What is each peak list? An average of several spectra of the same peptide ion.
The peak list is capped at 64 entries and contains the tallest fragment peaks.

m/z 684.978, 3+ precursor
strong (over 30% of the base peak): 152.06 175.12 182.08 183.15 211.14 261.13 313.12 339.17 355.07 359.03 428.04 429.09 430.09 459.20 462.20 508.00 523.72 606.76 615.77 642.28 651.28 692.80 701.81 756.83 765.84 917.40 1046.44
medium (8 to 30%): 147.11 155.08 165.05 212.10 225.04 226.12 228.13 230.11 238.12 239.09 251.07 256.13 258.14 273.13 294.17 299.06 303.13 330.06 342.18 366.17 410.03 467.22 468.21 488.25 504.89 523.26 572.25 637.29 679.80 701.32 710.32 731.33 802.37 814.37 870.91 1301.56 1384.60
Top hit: RHGHNEADEPSATQPLMY (99%)
Modifications: none
Chemical formula: C86H129N27O30S
Matched intensity: 62%
Bond coverage: 14 of 17
Protein: 2-oxoglutarate dehydrogenase E1 component (sucA, P0AFG3)
Residues: 457-474
Order not fixed by the main ion series: R1-H2, G3-H4, N5-E6
Assignments: y1 = 182.08, int PL-CO = 183.15, int PL = 211.14, int TQ-H2O = 212.10, int QP = 226.12, int TQ = 230.11, int PSA-H2O = 238.12, int PSA = 256.13, b2 = 294.17, y2 = 313.12, int PLM = 342.18, b6²⁺ = 366.17, b8²⁺ = 459.20, b4 = 488.25, y4 = 523.26, b9²⁺ = 523.72, b10²⁺ = 572.25, b11-H2O²⁺ = 606.76, b11²⁺ = 615.77, b12-H2O²⁺ = 642.28, b12²⁺ = 651.28, b13-H2O²⁺ = 692.80, b13²⁺ = 701.81, b6 = 731.33, b14-H2O²⁺ = 756.83, b14²⁺ = 765.84, b7 = 802.37, b15²⁺ = 814.37, b16²⁺ = 870.91, b8 = 917.40, b9 = 1046.44, b12 = 1301.56, b13-H2O = 1384.60

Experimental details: Species sampled: Escherichia coli. Peptides were fragmented with HCD.